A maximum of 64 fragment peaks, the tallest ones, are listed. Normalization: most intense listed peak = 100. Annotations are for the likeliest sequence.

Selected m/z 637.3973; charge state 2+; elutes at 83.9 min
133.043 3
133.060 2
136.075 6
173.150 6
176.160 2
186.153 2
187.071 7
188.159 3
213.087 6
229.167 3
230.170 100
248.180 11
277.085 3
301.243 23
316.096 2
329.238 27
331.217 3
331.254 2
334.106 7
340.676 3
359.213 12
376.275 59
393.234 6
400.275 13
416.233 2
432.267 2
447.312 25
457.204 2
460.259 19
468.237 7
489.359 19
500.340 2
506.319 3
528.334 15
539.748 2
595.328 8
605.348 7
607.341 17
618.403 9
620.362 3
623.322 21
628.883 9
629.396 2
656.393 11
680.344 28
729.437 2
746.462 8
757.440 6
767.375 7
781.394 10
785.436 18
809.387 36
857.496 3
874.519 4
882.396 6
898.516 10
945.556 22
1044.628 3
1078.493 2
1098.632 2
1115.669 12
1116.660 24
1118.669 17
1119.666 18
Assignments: cleaved tag 230.170; y(1) 376.275; b(1) 329.238; a(1) 301.243; y(6) 945.556; y(2) 489.359; b(5) 785.436; b(3) 528.334; b(2) 400.275; b(4) 656.393; b(6) 898.516; y(3) 618.403; precursor-NH3^2+ 628.883; y(4) 746.462; a(5) 757.440; y(5) 874.519; y(5)-NH3 857.496; a(3) 500.340; y(4)-NH3 729.437; AQQE internal 457.204
Likeliest peptide: [TMT6plex]-VAQQEIK[TMT6plex] (high, 99%)
Modifications: a TMT 6/10/11-plex tag on the N-terminus and a TMT 6/10/11-plex tag on K7 | Calculated mass: 1272.7807 Da | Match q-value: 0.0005 | Precursor neutral mass: 1272.780 Da

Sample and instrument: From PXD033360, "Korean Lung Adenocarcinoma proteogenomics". organism=Homo sapiens. Experimental condition: material: lung tissue; clinical group: never-smoker lung adenocarcinoma without EGFR or ALK alteration; extract: tryptic peptides, high-pH reversed-phase fraction, global proteome; fraction: 12. Protein cleavage by trypsin. Fragmentation was carried out by HCD, with Q Exactive as the instrument.